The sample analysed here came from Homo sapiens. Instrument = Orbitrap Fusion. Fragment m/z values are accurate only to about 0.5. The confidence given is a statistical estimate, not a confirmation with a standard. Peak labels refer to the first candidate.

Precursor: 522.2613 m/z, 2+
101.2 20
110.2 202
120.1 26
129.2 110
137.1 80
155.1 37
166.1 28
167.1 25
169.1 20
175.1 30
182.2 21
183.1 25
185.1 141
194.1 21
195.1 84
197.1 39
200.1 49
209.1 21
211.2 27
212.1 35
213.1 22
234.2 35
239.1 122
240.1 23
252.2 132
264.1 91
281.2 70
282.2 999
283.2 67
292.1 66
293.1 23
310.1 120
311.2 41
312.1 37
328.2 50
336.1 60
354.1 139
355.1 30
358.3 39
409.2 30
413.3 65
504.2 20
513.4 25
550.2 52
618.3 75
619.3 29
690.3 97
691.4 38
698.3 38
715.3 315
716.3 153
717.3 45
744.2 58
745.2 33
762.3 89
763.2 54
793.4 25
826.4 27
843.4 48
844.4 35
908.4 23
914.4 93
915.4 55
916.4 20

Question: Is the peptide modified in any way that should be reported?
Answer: Yes. Present: a heavy SILAC label on R9.

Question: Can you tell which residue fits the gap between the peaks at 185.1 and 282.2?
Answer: That is a gap of 97.1, so it matches proline (P) (residue mass 97.1).

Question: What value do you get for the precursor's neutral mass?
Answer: With 1.00728 as the proton mass, (m/z − 1.00728) × 2 = 1042.508 Da.

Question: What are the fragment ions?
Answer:
185.1,y(1)
282.2,y(2)
690.3,y(6)
239.1,b(2)
354.1,b(3)
550.2,b(5)
762.3,b(7)
264.1,y(2)-18
336.1,b(3)-18
744.2,b(7)-18
211.2,a(2)
355.1,b(3) M+1
691.4,y(6) M+1
745.2,b(7)-18 M+1
763.2,b(7) M+1

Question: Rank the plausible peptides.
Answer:
1) HTDPVPDPR[Label:13C(6)15N(4)] [almost certain, 98%]

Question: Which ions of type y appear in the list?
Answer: y1, y2 and y6.

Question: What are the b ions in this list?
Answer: b2, b3, b5 and b7.